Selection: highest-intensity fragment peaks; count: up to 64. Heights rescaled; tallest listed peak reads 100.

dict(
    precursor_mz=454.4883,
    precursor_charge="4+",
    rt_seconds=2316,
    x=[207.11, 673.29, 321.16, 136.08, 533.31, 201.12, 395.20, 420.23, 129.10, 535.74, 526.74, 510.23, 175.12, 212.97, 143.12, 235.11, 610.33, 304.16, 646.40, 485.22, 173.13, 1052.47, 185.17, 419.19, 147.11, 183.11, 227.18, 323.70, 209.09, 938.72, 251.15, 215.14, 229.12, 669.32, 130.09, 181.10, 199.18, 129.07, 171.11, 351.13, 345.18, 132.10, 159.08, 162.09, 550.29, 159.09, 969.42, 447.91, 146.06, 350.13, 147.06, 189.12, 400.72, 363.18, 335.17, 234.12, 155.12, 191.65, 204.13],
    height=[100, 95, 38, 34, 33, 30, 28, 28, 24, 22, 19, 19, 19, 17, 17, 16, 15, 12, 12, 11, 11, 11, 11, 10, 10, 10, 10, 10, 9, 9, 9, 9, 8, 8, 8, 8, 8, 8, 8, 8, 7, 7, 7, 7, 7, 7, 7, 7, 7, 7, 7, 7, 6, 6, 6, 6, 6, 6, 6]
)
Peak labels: 129.10 is y1-H2O; 130.09 is y1-NH3; 147.11 is y1; 321.16 is y2; 323.70 is y5++; 345.18 is b3; 420.23 is y3; 485.22 is b9++; 526.74 is b10-H2O++; 533.31 is y4; 535.74 is b10++; 646.40 is y5; 969.42 is b9; 1052.47 is b10-H2O
Likeliest peptide: KSEHATEGETVILVC[Propionamide]K [99%]
Chemical formula: C77H131N21O27S | Share of listed intensity explained: 27% | Backbone bonds with an ion: 8 of 15 | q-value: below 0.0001 | Protein match: Basigin (BSG, A0AAA9SSZ2) | Position in protein: 161-176 | Order not fixed by the main ion series: K1-E3, H4-E9

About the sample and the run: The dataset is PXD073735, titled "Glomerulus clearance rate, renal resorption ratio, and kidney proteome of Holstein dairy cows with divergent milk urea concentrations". Organism of origin: Bos taurus. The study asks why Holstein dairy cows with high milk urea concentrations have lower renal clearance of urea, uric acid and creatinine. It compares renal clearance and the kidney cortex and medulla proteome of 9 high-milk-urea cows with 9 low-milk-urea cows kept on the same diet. Recorded for this sample: strain: German Holstein; material: kidney cortex and medulla; medium: total mixed ration, 15% crude protein. Digestion was done with trypsin. MS used: Q Exactive HF.